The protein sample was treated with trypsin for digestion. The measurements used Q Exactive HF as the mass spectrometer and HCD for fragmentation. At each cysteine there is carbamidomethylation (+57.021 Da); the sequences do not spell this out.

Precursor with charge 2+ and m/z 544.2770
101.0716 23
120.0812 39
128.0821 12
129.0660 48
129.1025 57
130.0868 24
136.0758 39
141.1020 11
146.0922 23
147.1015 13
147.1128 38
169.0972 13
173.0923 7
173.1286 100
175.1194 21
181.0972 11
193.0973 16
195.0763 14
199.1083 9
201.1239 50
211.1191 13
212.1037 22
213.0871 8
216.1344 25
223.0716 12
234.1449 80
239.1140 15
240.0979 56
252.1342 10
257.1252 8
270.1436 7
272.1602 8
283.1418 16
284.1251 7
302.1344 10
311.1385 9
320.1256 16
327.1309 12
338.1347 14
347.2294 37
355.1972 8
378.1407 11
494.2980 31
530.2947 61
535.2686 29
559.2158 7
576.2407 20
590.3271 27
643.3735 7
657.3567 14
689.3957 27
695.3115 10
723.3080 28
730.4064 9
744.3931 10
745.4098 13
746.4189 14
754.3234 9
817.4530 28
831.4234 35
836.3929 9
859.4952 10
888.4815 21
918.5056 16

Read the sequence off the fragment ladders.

Taking the precursor at m/z 544.2770 with its charge of 2+, we get a neutral mass of 1086.539 Da.

y series | from C-terminus | start H2O + H+ (19.018):
y1 147.1128: +128.0950 = K
y2 234.1449: +87.0321 = S
y3 347.2294: +113.0845 = L/I
y4 494.2980: +147.0686 = F
y5 657.3567: +163.0587 = Y
y6 744.3931: +87.0364 = S
y7 831.4234: +87.0303 = S
From the last y ion to the whole peptide (MH+): 256.12 = tentatively Q + Q

Sequence with mass gaps: {256.12}SSYFLSK. Each L may be isoleucine.

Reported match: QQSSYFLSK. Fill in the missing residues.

256.12 Da is QQ, whose residues add up to 256.117.
The peptide's calculated mass is 1086.535 Da.

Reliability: 99%
Fragment ions: 101.0716 (a1), 120.0812 (imm. F), 129.1025 (y1-H2O), 130.0868 (y1-NH3), 136.0758 (imm. Y), 147.1128 (y1), 173.1286 (int LS-CO), 201.1239 (int LS), 216.1344 (y2-H2O), 234.1449 (y2), 239.1140 (b2-H2O), 240.0979 (b2-NH3), 257.1252 (b2), 283.1418 (int YF-CO), 311.1385 (int YF), 320.1256 (int SSY-H2O), 327.1309 (b3-NH3), 338.1347 (int SSY), 347.2294 (y3), 494.2980 (y4), 535.2686 (precursor-H2O²⁺), 576.2407 (b5-H2O), 657.3567 (y5), 723.3080 (b6-H2O), 744.3931 (y6), 831.4234 (y7), 836.3929 (b7-H2O)